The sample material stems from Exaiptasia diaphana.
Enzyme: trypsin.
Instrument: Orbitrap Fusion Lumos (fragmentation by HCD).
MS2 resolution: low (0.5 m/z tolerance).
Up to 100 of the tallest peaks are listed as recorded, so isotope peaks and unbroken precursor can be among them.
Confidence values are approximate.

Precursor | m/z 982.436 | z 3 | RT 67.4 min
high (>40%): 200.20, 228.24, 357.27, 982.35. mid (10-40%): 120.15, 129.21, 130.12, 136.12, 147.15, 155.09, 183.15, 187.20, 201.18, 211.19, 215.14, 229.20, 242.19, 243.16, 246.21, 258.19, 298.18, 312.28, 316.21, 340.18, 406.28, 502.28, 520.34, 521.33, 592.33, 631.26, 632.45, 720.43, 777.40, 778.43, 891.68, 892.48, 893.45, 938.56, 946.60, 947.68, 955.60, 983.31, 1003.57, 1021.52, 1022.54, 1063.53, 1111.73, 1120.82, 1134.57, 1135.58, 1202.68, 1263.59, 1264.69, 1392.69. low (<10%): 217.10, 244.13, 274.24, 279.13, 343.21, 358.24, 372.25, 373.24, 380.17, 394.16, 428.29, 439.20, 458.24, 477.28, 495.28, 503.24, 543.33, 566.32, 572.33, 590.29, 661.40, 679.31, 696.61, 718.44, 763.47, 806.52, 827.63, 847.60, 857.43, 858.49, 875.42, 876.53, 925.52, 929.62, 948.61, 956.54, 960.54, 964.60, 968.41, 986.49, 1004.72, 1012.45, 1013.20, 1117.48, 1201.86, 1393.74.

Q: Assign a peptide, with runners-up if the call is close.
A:
* NLEADYDTLQENFEELEDGKADMQK [99%]

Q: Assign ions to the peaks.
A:
120.15 imm. F
136.12 imm. Y
147.15 y1
200.20 a2
211.19 b2-NH3
228.24 b2
258.19 y2-NH3
340.18 b3-NH3
357.27 b3
358.24 b3 13C
406.28 y3
428.29 b4
521.33 y4
543.33 b5
592.33 y5
720.43 y6
777.40 y7
778.43 y7 13C
827.63 y14++
875.42 y8-NH3
892.48 y8
893.45 y8 13C
1003.57 y17-H2O++ or y9-H2O
1012.45 y17++
1021.52 y9
1022.54 y9 13C
1120.82 y19++
1134.57 y10
1135.58 y10 13C
1263.59 y11
1264.69 y11 13C
1392.69 y12
1393.74 y12 13C

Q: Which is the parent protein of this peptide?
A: Myosin heavy chain (A0A913XA98), residues 1321 to 1345; number of other genes with the same peptide: 1.

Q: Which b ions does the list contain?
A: b2, b3, b4 and b5.

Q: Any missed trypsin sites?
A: 1 missed, following K20.

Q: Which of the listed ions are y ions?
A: y1, y3, y4, y5, y6, y7, y8, y9, y10, y11, y12, y14, y17 and y19.